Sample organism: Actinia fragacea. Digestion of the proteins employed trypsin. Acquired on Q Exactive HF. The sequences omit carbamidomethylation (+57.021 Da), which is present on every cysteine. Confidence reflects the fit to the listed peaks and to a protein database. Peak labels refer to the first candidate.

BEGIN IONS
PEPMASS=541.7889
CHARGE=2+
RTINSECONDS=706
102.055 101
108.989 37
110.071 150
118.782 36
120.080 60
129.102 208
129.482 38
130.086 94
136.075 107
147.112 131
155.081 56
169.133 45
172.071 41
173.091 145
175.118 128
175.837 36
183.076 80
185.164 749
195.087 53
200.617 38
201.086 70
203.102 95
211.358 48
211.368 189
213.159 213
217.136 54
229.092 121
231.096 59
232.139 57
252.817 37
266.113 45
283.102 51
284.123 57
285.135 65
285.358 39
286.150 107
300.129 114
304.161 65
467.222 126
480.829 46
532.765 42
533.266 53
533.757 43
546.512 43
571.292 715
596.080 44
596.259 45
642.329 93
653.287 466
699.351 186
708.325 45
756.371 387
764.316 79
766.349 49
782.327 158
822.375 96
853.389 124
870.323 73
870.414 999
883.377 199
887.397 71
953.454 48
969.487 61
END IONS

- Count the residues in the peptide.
  The peptide has 11 residues.

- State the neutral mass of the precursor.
  A neutral mass of 1081.563 Da follows from (m/z − 1.00728) × 2.

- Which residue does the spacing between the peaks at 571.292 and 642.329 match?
  The interval measures 71.037 and matches alanine (A), residue mass 71.037.

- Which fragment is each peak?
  {"175.118": "y1", "232.139": "y2", "571.292": "y5", "286.150": "y5++", "642.329": "y6", "699.351": "y7", "756.371": "y8", "870.414": "y9", "969.487": "y10", "213.159": "b2", "853.389": "y9-NH3", "185.164": "a2", "172.071": "int NG", "229.092": "int NGG", "300.129": "int NQG"}

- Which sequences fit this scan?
  LVNGGAPNQGR
Certainty: confident

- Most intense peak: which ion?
  m/z 870.414 = y9; the last 9 residues (NGGAPNQGR), charge 1+.

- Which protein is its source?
  Deleted in malignant brain tumors 1 protein-like (LOC116299051, A0A6P8I4Q3, Actinia tenebrosa), residues 130 to 140.